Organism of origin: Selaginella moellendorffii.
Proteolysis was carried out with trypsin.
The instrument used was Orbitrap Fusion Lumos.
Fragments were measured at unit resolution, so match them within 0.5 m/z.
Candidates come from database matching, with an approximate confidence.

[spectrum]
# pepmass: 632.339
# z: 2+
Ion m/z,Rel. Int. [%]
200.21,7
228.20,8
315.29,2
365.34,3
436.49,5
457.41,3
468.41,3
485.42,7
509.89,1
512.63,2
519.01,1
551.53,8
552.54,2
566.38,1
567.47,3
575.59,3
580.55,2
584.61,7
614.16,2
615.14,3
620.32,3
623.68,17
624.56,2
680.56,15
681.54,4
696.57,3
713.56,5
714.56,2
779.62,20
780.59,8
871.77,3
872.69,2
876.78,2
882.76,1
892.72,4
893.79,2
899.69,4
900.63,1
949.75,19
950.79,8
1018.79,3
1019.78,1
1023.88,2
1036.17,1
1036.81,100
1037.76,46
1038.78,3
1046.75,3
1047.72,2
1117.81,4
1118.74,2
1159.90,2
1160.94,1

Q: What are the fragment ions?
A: 365.34 y3 +FAK; 551.53 y4 +W; 680.56 y5 +E; 779.62 y6 +V; 892.72 y7 +L; 949.75 y8 +G; 1036.81 y9 +S; 575.59 y10^2+ +I; 228.20 b2 +NI; 485.42 b5 +SGL; 584.61 b6 +V; 713.56 b7 +E; 899.69 b8 +W; 1046.75 b9 +F; 1117.81 b10 +A; 468.41 b5-NH3; 567.47 b6-NH3; 696.57 b7-NH3; 457.41 a5; 871.77 a8; 623.68 precursor-H2O^2+; 552.54 y4 isotope; 681.54 y5 isotope; 714.56 b7 isotope; 780.59 y6 isotope; 893.79 y7 isotope; 900.63 b8 isotope; 950.79 y8 isotope; 1037.76 y9 isotope; 1047.72 b9 isotope; 1118.74 b10 isotope

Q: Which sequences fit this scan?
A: NISGLVEWFAK
How sure: 0.99

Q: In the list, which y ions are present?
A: y3, y4, y5, y6, y7, y8, y9 and y10.

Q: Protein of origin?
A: Sucrose synthase (SUS, D8S781), residues 598 to 608.

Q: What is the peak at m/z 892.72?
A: The signal at m/z 892.72 is annotated y7: the last 7 residues (LVEWFAK), charge 1+.